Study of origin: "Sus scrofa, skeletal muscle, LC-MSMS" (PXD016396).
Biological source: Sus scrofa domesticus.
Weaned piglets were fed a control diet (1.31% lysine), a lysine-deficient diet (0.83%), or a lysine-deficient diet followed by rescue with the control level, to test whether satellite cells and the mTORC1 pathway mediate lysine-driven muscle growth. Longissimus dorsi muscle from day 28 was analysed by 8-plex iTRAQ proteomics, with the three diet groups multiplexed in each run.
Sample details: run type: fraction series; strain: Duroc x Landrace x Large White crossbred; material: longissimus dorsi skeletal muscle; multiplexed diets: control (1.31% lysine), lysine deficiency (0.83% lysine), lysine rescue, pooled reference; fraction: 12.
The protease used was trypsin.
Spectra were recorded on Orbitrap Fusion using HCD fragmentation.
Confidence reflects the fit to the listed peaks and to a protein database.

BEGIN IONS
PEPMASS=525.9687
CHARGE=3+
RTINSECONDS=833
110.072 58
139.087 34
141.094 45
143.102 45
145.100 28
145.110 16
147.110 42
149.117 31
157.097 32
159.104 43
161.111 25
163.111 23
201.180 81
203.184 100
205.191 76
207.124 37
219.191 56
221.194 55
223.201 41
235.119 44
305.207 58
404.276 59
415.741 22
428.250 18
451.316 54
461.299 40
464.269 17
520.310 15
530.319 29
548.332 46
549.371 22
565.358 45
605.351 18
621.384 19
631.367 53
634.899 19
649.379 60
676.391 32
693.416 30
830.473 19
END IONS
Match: [iTRAQ8plex]-VGSTPHQNK[iTRAQ8plex] (0.99)
Modified residues: an iTRAQ 8-plex tag on the N-terminus and an iTRAQ 8-plex tag on K9; Molecular formula: C54[13C]14H114N20[15N]2O20; Calculated monoisotopic mass: 1574.8990 Da; Precursor mass error: -9.3 ppm; Share of listed intensity explained: 37%; Cleavages seen: 8 of 8; Specificity: one end was not made by the enzyme; Residues the ladder does not order: none
Peak assignments: 451.316: y_1 +K[iTRAQ8plex], 565.358: y_2 +N, 693.416: y_3 +Q, 830.473: y_4 +H, 415.741: y_4++, 464.269: y_5++ +P, 404.276: b_1 +[iTRAQ8plex]-V, 461.299: b_2 +G, 548.332: b_3 +S, 649.379: b_4 +T, 676.391: y_3-NH3, 530.319: b_3-H2O, 631.367: b_4-H2O, 621.384: a_4, 110.072: imm(H)